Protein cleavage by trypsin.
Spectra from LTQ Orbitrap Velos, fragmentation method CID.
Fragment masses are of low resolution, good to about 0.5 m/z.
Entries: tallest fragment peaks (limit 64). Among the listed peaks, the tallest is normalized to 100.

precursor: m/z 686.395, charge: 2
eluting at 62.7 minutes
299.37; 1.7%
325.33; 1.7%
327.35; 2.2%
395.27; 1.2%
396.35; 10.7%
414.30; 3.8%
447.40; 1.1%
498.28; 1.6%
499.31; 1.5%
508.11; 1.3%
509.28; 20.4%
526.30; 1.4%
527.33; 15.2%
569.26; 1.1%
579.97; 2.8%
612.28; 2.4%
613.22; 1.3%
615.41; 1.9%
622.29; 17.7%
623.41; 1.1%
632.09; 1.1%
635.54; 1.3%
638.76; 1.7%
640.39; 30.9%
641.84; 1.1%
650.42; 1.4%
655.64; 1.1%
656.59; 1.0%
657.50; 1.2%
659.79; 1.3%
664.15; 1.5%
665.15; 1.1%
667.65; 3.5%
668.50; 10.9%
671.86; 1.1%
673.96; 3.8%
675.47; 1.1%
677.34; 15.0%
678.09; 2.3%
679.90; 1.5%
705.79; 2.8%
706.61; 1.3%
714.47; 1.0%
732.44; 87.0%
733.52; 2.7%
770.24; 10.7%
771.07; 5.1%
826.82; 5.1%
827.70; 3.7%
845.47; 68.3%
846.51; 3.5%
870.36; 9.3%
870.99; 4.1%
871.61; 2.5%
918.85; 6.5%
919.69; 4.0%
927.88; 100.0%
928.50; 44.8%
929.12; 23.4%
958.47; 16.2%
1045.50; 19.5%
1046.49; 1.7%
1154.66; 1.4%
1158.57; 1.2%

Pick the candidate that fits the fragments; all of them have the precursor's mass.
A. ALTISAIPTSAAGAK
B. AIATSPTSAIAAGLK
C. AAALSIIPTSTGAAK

C, sequence AAALSIIPTSTGAAK. b and y ions with a match: 2 for A, 3 for B and 15 for C.

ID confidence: near certain, 99%
What each peak is:
ion	m/z
b4	327.35
b5-H2O	396.35
b5	414.30
b6-H2O	509.28
b6	527.33
y12²⁺	579.97
b7-H2O	622.29
b7-H2O+i	623.41
b7	640.39
parent-H2O²⁺	677.34
y8	732.44
y8+i	733.52
y9	845.47
y9+i	846.51
y10	958.47
y11	1045.50
y11+i	1046.49